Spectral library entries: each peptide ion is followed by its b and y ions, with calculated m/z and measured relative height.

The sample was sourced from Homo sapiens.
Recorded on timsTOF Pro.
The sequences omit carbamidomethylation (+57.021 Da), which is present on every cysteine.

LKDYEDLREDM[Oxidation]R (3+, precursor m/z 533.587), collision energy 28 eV
- 322.154/756 (y2)
- 357.213/677 (b3)
- 418.208/85 (y6(2+))
- 540.243/539 (y8(2+))
- 621.775/880 (y9(2+))
- 639.304/651 (b10(2+))
- 649.319/473 (b5)
- 679.288/999 (y10(2+))
- 743.336/933 (y11(2+))
- 764.346/631 (b6)

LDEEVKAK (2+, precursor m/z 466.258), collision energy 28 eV
- 346.245/500 (y3)
- 445.313/393 (y4)
- 574.356/356 (y5)
- 586.272/412 (b5)
- 703.398/999 (y6)
- 785.404/406 (b7)

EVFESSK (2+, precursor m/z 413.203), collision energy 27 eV
- 234.145/586 (y2)
- 321.177/514 (y3)
- 450.219/999 (y4)
- 597.288/970 (y5)
- 696.356/470 (y6)

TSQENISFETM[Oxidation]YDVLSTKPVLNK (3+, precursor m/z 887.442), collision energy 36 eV
- 317.146/800 (b3)
- 446.188/838 (b4)
- 560.231/610 (b5)
- 673.315/551 (b6)
- 698.456/632 (y6)
- 762.411/999 (y13(2+))
- 799.504/73 (y7)
- 877.456/536 (y15(2+))
- 886.536/433 (y8)
- 950.990/610 (y16(2+))
- 994.506/646 (y17(2+))
- 999.620/309 (y9)
- 1045.983/735 (b18(2+))
- 1051.048/580 (y18(2+))
- 1108.069/500 (y19(2+))
- 1137.506/507 (b10)
- 1172.591/375 (y20(2+))
- 1213.715/705 (y11)
- 1376.778/419 (y12)
- 1624.861/610 (y14)

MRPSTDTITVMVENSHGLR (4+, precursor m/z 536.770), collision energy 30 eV
- 406.704/637 (y7(2+))
- 456.238/849 (y8(2+))
- 502.247/999 (b9(2+))
- 521.759/884 (y9(2+))
- 569.315/690 (y5)
- 617.302/380 (b11(2+))
- 683.358/822 (y6)
- 688.308/742 (b6)
- 789.356/690 (b7)
- 812.401/796 (y7)
- 902.440/760 (b8)
- 911.469/407 (y8)
- 1003.488/433 (b9)
- 1042.510/521 (y9)

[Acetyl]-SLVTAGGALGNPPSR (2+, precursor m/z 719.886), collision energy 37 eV
- 243.134/999 (b2)
- 342.202/664 (b3)
- 1080.568/146 (b12)
- 1097.570/463 (y12)
- 1196.638/585 (y13)
- 1264.653/481 (b14)

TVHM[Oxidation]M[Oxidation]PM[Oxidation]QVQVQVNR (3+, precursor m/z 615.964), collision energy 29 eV
- 365.157/732 (b6(2+))
- 388.230/526 (y3)
- 485.218/976 (b4)
- 485.775/717 (y8(2+))
- 502.704/877 (b8(2+))
- 516.289/602 (y4)
- 552.238/907 (b9(2+))
- 615.357/549 (y5)
- 616.267/503 (b10(2+))
- 632.253/732 (b5)
- 729.306/923 (b6)
- 743.416/999 (y6)
- 823.384/579 (y13(2+))
- 836.386/503 (b14(2+))
- 842.484/465 (y7)
- 872.918/778 (y14(2+))
- 876.341/427 (b7)
- 970.543/564 (y8)
- 1004.400/328 (b8)
- 1103.468/694 (b9)
- 1117.578/671 (y9)

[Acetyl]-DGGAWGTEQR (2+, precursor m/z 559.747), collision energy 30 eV
- 432.220/260 (y3)
- 533.268/359 (y4)
- 590.289/999 (y5)
- 776.369/338 (y6)
- 847.406/324 (y7)
- 904.427/204 (y8)

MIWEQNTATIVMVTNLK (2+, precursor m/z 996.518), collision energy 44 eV
- 475.287/754 (y4)
- 560.254/542 (b4)
- 574.356/677 (y5)
- 688.312/398 (b5)
- 705.396/415 (y6)
- 802.355/847 (b6)
- 804.465/728 (y7)
- 903.403/432 (b7)
- 917.549/813 (y8)
- 1018.597/999 (y9)
- 1089.634/533 (y10)
- 1190.681/787 (y11)
- 1304.724/500 (y12)

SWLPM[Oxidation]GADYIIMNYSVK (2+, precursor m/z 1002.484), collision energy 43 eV
- 274.119/928 (b2)
- 333.213/592 (y3)
- 387.203/513 (b3)
- 484.255/380 (b4)
- 610.320/875 (y5)
- 631.291/619 (b5)
- 688.312/371 (b6)
- 741.360/398 (y6)
- 759.349/822 (b7)
- 854.444/690 (y7)
- 967.528/451 (y8)
- 1130.591/999 (y9)
- 1150.524/548 (b10)
- 1245.618/619 (y10)
- 1520.712/407 (y13)

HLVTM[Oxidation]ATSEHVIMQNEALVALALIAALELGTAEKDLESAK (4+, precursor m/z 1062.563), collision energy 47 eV
- 562.264/879 (b10(2+))
- 668.340/443 (b12(2+))
- 752.399/598 (y14(2+))
- 790.430/218 (y7)
- 857.419/394 (b8)
- 919.473/999 (y8)
- 954.951/415 (b17(2+))
- 972.038/352 (y19(2+))
- 990.510/500 (y9)
- 1148.579/570 (y11)
- 1170.175/788 (y23(2+))
- 1188.606/781 (b22(2+))
- 1390.706/169 (y13)
- 1391.266/556 (y27(2+))
- 1562.862/500 (y30(2+))

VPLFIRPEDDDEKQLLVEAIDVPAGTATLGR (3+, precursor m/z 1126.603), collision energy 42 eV
- 517.309/706 (y5)
- 675.378/810 (y7)
- 843.468/999 (y9)
- 942.537/612 (y10)
- 976.562/680 (y19(2+))
- 1057.564/491 (y11)
- 1069.062/353 (b18(2+))
- 1104.581/740 (b19(2+))
- 1161.123/77 (b20(2+))
- 1170.648/603 (y12)
- 1182.615/396 (b10)
- 1241.685/525 (y13)
- 1268.171/689 (b22(2+))
- 1370.727/258 (y14)
- 1517.293/680 (b28(2+))
- 1573.835/853 (b29(2+))

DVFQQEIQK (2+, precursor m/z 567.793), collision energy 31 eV
- 388.255/999 (y3)
- 517.298/624 (y4)
- 645.357/106 (y5)
- 747.331/490 (b6)
- 773.415/855 (y6)
- 920.484/567 (y7)